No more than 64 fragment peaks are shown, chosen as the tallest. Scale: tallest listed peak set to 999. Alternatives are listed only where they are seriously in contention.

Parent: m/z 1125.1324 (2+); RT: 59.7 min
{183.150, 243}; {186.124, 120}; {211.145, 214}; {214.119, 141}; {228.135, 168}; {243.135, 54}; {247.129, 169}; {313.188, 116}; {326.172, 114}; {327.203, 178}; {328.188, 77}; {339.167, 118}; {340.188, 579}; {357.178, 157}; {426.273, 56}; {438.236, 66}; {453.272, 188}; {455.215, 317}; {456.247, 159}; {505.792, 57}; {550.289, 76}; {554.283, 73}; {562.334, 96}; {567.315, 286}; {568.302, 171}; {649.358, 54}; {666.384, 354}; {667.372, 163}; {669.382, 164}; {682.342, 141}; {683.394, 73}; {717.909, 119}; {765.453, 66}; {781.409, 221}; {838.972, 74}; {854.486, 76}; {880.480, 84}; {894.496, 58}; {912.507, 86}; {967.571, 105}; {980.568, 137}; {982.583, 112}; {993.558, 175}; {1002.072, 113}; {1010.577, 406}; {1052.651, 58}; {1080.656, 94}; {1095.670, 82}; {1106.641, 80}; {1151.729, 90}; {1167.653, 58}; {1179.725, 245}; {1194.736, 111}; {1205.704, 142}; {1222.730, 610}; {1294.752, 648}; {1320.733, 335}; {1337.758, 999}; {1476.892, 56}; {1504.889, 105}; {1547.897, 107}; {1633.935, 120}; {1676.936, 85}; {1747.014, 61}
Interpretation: [Carbamyl]-AVAGLRDKGVIVDPIELNVVE
Match probability: 65%
Not ruled out: AVAGLRDK[Carbamyl]GVIVDPIELNVVE, 15%
The doubt is over which residue is modified.
Neutral mass: 2248.250 Da
Fragment matches, taking the likeliest candidate: 1337.76 (b13), 1222.73 (b12), 340.19 (int PIE), 1010.58 (b10), 666.38 (int PIELNV), 1320.73 (b13-NH3), 455.22 (int DPIE), 567.32 (int PIELN), 183.15 (int PI-CO), 211.15 (int PI), 453.27 (int PIEL), 327.20 (int LNV), 993.56 (b10-NH3), 247.13 (y2), 228.14 (int LN), 669.38 (b13^2), 456.25 (int ELNV), 357.18 (int ELN), 1205.70 (b12-NH3), 214.12 (b2), 186.12 (a2), 717.91 (b14^2), 339.17 (int ELN-H2O), 313.19 (int NVV), 326.17 (int DPI), 1002.07 (b19^2), 982.58 (a10), 1194.74 (a12), 1547.90 (b15), 562.33 (b11^2), 912.51 (y8), 1676.94 (b16), 1106.64 (b11-NH3), 328.19 (y3-H2O), 854.49 (b8), 838.97 (b16^2), 765.45 (b15-H2O^2), 505.79 (b10^2), 426.27 (int LNVV), 243.14 (int IE)

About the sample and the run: Material from Candidatus Nitrospira inopinata was analysed. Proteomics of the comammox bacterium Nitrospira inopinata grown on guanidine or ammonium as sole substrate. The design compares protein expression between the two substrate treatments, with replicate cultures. Proteolysis was carried out with trypsin. Instrument and fragmentation method: Q Exactive HF, HCD.